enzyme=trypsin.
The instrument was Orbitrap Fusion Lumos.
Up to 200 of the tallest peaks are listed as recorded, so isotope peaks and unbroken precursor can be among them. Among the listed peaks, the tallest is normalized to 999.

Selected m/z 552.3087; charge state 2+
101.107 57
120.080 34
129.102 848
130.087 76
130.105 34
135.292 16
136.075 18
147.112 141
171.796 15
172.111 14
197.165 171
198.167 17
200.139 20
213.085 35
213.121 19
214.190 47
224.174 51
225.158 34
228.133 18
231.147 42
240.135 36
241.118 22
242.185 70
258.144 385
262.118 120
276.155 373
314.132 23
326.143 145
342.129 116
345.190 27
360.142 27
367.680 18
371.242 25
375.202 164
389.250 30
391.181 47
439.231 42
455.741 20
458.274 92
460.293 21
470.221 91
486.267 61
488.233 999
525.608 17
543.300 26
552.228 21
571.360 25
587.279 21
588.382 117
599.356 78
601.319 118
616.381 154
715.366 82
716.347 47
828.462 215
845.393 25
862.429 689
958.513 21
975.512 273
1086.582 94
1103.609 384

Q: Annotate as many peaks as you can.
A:
101.107,a1
120.080,imm. F
129.102,y1-H2O
130.087,y1-NH3
130.105,y1-H2O 13C
147.112,y1
200.139,internal NI-CO
213.085,internal PD
214.190,a2
224.174,b2-H2O
225.158,b2-NH3
228.133,internal NI
242.185,b2
258.144,y2-H2O
262.118,internal FN
276.155,y2
342.129,internal PDE
371.242,b3-H2O
375.202,internal IFN
389.250,b3
391.181,y3
470.221,y4-H2O
486.267,b4-NH3
488.233,y4
543.300,p-H2O++
588.382,a5
599.356,b5-NH3
601.319,y5
616.381,b5
715.366,y6
828.462,b7
845.393,y7-NH3
862.429,y7
975.512,y8
1103.609,p

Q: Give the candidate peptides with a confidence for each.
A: KIFNIPDEK
Chance of being right: 0.99

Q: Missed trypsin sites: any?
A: Cleavage was missed after K1, for a total of 1.

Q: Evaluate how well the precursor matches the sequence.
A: The m/z should be 552.3084 in theory, so the error is +0.5 ppm.